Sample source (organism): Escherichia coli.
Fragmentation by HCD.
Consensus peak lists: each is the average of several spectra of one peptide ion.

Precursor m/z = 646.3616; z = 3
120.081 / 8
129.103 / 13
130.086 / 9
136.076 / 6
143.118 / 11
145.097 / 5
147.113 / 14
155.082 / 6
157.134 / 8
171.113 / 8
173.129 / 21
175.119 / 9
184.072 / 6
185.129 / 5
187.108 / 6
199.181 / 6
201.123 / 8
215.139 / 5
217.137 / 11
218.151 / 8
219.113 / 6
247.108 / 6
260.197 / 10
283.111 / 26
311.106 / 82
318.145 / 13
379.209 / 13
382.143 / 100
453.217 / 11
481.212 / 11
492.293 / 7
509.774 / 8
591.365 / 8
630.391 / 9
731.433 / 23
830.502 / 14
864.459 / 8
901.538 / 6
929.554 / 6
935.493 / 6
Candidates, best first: {"LQHIVSGEATAVTADAIIK": "near certain, 99%"}
Calculated monoisotopic mass: 1936.0629 Da; Explained intensity: 27%; Cleavages seen: 11 of 18; Residues whose order the peaks leave open: L1-H3, S6-E8, A14-I17
Labelled peaks: {"731.433": "y7", "147.113": "y1", "830.502": "y8", "129.103": "y1-H2O", "379.209": "b3", "260.197": "y2", "630.391": "y6", "130.086": "y1-NH3", "509.774": "b10-H2O^2", "591.365": "b5", "864.459": "b8", "492.293": "b4", "935.493": "b9", "901.538": "y9"}